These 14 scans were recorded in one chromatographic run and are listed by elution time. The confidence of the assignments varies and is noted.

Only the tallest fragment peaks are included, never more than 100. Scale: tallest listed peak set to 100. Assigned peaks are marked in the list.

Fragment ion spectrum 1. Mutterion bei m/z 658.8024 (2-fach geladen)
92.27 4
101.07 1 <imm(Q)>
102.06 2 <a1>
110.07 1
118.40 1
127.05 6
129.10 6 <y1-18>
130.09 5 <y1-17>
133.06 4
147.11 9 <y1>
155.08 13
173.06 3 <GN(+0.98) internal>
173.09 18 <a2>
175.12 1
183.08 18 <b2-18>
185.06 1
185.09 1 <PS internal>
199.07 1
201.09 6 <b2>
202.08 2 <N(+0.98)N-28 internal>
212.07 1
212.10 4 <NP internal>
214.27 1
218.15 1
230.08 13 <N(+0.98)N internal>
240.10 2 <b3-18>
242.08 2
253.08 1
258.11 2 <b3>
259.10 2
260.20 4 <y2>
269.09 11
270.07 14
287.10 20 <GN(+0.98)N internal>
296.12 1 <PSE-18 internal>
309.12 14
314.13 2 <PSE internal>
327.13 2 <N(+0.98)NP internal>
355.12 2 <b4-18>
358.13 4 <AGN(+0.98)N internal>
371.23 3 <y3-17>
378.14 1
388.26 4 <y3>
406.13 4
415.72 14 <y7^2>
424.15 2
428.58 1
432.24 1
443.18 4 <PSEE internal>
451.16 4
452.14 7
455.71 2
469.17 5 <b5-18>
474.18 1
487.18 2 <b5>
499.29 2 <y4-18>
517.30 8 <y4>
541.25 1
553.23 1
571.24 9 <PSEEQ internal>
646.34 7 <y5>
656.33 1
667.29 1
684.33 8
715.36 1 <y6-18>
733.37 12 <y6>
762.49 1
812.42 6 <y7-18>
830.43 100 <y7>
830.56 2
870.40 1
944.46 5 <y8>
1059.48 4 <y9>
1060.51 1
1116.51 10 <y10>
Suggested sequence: EAGN(+0.98)NPSEEQLK [98%]
Modifications: deamidation on N4; Molecular formula: C53H85N15O24; Observed mass: 1315.590 Da

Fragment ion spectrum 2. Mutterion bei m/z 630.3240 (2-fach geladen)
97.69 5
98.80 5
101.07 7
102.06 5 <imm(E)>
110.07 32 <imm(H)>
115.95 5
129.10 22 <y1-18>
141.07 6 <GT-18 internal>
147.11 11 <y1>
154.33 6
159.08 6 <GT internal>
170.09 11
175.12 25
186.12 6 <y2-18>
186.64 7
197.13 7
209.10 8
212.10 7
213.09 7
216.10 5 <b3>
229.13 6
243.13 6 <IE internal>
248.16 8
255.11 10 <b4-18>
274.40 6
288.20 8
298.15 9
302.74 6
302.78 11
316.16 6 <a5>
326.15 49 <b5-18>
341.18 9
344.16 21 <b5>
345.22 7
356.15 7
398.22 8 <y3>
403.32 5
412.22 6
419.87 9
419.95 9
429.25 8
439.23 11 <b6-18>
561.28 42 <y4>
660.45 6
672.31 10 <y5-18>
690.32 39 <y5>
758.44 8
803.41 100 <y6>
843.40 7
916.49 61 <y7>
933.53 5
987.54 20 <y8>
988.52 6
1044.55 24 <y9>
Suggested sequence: GGTGAIIEYH(+57.02)GK [75%]
Observed mass: 1258.633 Da

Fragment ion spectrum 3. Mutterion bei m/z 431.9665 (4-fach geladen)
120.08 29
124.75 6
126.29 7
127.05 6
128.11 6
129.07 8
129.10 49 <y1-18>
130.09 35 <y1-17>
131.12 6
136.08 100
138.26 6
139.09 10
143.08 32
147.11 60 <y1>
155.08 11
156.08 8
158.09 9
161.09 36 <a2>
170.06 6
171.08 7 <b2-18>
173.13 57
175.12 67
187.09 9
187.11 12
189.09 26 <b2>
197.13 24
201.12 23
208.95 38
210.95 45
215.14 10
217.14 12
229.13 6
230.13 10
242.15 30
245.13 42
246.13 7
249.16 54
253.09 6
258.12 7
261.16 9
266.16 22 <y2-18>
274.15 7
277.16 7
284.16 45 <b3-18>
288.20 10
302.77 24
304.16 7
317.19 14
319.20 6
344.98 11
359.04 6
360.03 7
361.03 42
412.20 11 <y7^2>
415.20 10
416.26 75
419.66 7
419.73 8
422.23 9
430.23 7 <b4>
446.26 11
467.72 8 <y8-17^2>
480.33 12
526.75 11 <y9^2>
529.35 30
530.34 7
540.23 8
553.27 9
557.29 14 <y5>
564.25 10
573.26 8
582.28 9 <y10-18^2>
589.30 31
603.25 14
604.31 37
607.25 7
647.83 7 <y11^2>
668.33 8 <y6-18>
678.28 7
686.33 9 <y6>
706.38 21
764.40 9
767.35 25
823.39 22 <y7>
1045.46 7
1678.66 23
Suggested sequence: TSIQLETQHEAAMHK via the M+1 peak [99%]
Modifications: none; Molecular formula: C72H118N22O25S; Taxon: Drosophila melanogaster; Observed mass: 1723.837 Da (M+1 peak)

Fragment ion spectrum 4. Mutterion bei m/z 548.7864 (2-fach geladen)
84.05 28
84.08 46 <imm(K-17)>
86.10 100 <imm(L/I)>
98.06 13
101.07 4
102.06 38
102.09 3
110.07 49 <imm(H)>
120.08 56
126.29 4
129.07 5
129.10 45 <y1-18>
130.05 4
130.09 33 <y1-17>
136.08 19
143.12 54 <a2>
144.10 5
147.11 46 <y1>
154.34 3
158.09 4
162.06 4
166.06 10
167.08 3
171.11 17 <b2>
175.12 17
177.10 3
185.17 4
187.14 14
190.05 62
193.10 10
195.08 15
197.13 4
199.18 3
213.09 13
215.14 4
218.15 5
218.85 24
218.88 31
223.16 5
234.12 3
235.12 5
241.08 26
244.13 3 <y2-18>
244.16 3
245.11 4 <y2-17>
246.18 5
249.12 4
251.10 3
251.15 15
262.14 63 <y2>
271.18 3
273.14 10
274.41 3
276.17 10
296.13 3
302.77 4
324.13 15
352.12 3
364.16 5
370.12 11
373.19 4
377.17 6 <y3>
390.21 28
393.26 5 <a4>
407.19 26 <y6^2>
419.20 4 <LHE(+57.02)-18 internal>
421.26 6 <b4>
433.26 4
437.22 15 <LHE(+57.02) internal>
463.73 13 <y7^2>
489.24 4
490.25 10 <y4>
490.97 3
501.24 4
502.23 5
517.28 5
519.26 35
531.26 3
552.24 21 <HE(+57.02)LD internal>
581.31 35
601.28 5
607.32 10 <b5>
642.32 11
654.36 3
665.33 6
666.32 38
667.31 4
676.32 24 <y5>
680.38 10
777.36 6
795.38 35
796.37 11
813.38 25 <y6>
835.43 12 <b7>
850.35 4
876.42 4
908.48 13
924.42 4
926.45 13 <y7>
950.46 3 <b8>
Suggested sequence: GILHE(+57.02)LDDK [90%]
Modifications: carbamidomethylation on E5; Molecular formula: C47H77N13O17; Taxon: Drosophila melanogaster; Observed mass: 1095.558 Da

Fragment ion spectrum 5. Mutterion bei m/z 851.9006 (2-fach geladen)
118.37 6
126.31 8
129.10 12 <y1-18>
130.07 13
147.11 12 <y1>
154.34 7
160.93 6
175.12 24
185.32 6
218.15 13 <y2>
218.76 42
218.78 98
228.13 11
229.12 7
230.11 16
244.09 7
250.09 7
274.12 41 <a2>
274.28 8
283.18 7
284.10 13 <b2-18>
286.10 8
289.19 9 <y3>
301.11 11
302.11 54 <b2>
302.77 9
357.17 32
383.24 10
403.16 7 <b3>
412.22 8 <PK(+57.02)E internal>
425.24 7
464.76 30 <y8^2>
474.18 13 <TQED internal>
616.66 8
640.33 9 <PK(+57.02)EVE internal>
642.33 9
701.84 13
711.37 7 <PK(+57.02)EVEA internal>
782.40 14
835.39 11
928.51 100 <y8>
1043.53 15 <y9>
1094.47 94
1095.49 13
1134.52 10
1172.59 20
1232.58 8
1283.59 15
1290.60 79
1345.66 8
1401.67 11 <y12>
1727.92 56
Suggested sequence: DWTQEDPK(+57.02)EVEAAK [55%] / DWTQEDPKEVE(+57.02)AAK [10%] / DWTQEDPKE(+57.02)VEAAK [10%]
These differ only in where the modification sits.
Observed mass: 1701.787 Da

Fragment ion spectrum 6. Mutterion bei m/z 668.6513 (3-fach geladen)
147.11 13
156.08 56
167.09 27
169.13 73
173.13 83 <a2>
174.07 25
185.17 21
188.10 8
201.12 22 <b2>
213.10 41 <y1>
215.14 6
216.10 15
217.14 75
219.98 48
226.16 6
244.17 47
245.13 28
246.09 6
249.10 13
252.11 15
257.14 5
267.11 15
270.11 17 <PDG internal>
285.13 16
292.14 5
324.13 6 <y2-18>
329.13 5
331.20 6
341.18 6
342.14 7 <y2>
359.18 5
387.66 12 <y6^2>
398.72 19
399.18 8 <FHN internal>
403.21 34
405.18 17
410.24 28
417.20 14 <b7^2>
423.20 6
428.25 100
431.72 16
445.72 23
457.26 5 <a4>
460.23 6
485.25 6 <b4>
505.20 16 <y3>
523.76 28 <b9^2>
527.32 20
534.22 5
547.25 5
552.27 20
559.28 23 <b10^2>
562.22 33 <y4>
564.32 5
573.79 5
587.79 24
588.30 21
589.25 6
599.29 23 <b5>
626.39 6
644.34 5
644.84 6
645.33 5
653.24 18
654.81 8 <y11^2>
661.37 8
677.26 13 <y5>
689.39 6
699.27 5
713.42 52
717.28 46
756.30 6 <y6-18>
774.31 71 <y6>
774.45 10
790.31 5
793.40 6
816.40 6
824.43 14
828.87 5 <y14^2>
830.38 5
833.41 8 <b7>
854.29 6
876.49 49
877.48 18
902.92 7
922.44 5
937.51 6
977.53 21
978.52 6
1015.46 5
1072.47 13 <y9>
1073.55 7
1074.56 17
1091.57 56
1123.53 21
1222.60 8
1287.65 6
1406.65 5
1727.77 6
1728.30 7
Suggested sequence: SLFHNPHVNALPDGYEH(+57.02) [45%] / SLFHNPHVNALPDGYE(+57.02)H [30%]
These differ only in where the modification sits.
Observed mass: 2002.932 Da

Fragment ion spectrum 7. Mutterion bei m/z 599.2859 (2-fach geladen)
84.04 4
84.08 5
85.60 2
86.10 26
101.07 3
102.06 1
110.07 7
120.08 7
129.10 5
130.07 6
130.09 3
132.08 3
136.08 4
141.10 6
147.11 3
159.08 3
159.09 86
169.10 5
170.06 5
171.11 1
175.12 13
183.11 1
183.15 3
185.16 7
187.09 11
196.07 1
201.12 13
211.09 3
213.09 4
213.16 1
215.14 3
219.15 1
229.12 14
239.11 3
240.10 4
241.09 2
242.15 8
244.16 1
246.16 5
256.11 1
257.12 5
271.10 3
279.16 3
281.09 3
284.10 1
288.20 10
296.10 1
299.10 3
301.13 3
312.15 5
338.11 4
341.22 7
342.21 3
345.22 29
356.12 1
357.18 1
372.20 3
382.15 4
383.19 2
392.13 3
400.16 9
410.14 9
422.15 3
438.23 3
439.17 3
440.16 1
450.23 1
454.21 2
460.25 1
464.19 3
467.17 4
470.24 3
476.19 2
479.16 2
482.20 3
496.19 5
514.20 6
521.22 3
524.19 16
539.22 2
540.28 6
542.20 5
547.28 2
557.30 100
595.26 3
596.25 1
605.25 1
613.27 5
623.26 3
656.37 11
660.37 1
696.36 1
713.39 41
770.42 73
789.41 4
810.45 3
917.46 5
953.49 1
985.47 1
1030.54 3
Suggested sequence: no confident match
Observed mass: 1196.557 Da

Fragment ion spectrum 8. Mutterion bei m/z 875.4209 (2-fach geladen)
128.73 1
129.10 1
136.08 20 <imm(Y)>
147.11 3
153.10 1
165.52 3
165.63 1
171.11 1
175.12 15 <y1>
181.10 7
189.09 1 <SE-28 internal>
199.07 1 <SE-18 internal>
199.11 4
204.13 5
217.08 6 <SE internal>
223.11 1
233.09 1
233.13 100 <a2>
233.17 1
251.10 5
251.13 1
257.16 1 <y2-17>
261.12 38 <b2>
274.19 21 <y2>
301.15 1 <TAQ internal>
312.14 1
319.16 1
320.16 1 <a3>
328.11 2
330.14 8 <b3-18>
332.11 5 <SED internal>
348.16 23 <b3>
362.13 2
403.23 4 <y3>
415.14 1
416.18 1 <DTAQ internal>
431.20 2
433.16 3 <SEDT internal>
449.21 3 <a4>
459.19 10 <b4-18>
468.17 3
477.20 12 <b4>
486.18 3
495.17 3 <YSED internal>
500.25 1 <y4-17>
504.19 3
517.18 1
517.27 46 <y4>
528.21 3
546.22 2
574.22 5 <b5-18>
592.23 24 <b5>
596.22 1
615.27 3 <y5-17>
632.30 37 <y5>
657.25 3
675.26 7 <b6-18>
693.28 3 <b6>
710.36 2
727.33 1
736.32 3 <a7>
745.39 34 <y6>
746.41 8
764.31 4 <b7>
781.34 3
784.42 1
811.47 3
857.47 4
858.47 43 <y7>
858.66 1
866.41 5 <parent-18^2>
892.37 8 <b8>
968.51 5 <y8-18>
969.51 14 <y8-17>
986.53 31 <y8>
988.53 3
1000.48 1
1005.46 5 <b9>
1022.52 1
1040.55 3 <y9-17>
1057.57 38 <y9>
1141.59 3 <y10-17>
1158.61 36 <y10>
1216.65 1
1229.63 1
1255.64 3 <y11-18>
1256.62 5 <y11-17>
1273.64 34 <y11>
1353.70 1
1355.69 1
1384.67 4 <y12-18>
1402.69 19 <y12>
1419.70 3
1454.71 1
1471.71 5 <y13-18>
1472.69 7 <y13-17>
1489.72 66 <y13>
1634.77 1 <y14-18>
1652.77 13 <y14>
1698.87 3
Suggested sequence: PYSEDTAQLIDNEVR [99%]
Modifications: none; Molecular formula: C74H116N20O29; Taxon: Drosophila melanogaster; Observed mass: 1748.827 Da

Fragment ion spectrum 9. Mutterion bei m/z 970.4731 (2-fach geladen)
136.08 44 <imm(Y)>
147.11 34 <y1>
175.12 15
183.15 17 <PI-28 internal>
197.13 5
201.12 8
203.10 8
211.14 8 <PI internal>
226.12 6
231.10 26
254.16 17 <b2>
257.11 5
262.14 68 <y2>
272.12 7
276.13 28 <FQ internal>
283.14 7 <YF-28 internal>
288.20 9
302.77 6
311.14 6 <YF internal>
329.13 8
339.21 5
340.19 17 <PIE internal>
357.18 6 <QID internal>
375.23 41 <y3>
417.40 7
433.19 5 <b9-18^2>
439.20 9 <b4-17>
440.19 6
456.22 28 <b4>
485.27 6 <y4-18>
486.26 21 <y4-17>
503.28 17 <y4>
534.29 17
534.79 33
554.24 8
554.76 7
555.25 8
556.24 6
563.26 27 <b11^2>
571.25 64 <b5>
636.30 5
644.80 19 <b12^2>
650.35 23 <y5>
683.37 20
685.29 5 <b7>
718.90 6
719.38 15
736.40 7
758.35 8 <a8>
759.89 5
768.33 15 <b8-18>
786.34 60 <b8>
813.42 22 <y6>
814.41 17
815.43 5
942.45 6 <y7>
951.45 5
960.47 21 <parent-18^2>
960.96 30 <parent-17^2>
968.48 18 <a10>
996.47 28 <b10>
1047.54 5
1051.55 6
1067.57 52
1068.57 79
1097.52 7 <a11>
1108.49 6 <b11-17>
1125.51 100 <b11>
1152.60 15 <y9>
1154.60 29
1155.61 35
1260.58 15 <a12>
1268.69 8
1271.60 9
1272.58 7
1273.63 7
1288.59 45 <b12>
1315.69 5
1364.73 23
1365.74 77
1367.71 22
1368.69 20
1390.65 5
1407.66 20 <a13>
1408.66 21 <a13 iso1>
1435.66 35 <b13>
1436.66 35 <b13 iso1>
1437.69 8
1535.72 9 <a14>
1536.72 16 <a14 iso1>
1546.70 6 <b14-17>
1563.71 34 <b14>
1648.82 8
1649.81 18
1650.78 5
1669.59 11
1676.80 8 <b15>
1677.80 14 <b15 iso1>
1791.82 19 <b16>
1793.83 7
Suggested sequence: RPSDDGGTPIEYFQIDK via the M+2 peak [99%]
Modifications: none; Molecular formula: C85H128N22O30; Taxon: Drosophila melanogaster; Observed mass: 1938.932 Da (M+2 peak)

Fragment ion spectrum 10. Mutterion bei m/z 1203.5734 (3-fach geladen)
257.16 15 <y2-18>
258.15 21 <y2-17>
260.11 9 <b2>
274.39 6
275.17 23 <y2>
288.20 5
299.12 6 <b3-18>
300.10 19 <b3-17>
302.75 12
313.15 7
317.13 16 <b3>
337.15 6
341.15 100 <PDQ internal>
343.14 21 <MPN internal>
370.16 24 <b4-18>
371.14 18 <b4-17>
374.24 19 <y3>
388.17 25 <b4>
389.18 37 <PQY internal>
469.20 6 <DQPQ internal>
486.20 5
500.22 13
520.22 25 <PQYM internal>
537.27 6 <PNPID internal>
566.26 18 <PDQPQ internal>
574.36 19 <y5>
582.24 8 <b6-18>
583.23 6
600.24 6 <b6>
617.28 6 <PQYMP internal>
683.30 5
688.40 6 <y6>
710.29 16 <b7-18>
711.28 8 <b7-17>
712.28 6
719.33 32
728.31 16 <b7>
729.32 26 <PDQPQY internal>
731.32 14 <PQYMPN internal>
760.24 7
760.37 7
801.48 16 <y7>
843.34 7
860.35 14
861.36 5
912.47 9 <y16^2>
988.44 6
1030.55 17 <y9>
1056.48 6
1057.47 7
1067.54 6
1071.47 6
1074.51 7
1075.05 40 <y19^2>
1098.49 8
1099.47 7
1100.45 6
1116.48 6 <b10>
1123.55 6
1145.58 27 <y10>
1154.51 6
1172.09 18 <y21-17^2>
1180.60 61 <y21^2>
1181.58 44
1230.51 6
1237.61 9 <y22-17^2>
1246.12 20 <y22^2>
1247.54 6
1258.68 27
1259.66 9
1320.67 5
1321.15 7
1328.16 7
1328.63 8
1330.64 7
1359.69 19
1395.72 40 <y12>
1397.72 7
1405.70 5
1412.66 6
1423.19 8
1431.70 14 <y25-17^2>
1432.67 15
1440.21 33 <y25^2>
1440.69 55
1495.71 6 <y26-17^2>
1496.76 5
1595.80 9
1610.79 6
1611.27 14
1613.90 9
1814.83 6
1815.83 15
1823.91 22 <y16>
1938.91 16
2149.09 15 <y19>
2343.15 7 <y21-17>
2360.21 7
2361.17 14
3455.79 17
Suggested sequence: QMGAPDQPQYMPNPIDTNNVHLDNDLNSLVQK via the M+2 peak [98%]
Modifications: none; Molecular formula: C153H240N44O53S2; Taxon: Drosophila melanogaster; Observed mass: 3607.698 Da (M+2 peak)

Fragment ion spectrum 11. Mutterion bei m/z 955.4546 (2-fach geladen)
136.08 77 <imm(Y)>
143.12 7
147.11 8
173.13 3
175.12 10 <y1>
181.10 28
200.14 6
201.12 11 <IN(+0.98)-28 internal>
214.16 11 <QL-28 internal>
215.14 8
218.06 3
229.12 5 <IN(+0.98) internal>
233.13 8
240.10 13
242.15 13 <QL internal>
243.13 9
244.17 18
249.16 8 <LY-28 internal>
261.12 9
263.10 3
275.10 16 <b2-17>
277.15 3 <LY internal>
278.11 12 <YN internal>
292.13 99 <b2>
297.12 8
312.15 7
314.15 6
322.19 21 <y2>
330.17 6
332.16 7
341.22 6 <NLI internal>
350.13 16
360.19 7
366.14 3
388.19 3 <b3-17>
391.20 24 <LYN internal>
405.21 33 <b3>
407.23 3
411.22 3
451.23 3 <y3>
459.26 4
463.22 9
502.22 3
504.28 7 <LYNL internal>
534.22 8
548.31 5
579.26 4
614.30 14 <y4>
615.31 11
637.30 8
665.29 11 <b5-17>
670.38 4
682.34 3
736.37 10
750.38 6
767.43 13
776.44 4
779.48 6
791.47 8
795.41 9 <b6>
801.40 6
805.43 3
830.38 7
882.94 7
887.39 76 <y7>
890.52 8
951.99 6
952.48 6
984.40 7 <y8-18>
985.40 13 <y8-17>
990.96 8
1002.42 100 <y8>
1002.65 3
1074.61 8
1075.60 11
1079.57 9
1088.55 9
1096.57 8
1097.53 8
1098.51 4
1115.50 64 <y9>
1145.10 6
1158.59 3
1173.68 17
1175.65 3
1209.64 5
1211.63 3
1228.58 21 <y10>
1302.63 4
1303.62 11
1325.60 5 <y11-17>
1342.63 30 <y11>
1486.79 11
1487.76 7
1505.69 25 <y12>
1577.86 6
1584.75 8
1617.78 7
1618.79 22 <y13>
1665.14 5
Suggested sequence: YQLYNLIN(+0.98)GSEYEFR [99%]
Modifications: deamidation on N8; Molecular formula: C88H124N20O28; Taxon: Drosophila melanogaster; Observed mass: 1908.895 Da

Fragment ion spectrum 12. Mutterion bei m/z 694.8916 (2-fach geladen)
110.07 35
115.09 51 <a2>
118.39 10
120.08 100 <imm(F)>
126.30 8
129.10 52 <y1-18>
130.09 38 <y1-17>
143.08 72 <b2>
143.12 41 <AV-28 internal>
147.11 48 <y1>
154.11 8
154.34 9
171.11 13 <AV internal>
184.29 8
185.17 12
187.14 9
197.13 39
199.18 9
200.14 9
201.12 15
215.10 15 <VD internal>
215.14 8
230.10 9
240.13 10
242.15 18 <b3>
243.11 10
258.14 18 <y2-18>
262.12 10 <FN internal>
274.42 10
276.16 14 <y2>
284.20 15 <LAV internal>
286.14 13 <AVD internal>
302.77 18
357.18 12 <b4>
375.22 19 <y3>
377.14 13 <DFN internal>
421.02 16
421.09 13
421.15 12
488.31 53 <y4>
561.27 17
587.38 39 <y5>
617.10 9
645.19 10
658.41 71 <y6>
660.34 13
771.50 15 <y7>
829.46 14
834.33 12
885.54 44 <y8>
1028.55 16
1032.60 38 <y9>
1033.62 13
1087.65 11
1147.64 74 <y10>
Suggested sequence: AAVDFNLAVLVEK [99%]
Modifications: none; Molecular formula: C64H105N15O19; Taxon: Drosophila melanogaster; Observed mass: 1387.769 Da

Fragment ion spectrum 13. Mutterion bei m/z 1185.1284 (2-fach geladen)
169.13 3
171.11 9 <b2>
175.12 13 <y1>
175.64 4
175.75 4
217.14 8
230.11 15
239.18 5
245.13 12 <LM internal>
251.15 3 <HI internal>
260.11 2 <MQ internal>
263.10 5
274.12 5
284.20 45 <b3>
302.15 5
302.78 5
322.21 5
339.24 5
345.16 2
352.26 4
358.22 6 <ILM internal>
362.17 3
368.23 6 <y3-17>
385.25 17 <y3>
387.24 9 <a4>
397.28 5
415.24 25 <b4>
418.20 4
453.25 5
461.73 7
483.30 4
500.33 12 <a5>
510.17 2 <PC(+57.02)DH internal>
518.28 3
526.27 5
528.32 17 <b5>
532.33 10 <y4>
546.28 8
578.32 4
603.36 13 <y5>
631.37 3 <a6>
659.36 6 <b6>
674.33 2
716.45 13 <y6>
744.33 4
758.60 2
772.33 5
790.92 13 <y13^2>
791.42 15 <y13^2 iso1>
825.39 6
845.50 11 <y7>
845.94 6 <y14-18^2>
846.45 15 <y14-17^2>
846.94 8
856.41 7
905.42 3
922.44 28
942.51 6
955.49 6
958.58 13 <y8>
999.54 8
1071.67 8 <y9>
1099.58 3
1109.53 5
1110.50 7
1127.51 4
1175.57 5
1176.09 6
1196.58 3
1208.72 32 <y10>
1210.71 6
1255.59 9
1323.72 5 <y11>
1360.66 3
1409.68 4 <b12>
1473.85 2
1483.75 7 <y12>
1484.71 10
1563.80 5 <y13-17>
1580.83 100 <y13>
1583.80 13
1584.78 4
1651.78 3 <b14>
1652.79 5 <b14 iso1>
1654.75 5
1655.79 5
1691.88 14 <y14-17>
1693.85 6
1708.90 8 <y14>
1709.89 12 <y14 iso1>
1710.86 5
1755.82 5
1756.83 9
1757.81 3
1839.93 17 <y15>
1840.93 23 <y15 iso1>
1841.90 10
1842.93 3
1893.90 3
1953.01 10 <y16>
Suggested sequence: GILMLMQPC(+57.02)DHIIEIAFPLR via the M+2 peak [99%]
Modifications: carbamidomethylation on C9; Molecular formula: C107H175N27O27S3; Taxon: Drosophila melanogaster; Observed mass: 2368.242 Da (M+2 peak)

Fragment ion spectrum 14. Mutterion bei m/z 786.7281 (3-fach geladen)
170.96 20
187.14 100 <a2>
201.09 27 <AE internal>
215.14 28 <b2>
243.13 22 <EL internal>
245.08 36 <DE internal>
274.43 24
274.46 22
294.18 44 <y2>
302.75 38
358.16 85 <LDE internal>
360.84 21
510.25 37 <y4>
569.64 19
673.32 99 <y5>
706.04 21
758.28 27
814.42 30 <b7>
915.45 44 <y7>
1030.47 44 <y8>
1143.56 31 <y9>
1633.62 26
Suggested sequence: TLDELLETVAELDEIYTDFK via the M+1 peak [90%]
Modifications: none; Molecular formula: C106H165N21O39; Taxon: Drosophila melanogaster; Observed mass: 2357.162 Da (M+1 peak)

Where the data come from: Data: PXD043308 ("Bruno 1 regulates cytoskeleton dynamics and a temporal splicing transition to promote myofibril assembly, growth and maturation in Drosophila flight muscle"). Organism(s): Drosophila melanogaster. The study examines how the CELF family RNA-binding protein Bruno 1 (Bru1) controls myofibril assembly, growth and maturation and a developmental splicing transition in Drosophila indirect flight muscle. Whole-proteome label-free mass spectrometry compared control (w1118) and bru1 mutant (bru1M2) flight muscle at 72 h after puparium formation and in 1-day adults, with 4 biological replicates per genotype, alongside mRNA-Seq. Experimental condition: material: flight muscle. Enzyme used for proteolysis: trypsin. Instrument and fragmentation method: Q Exactive HF, HCD.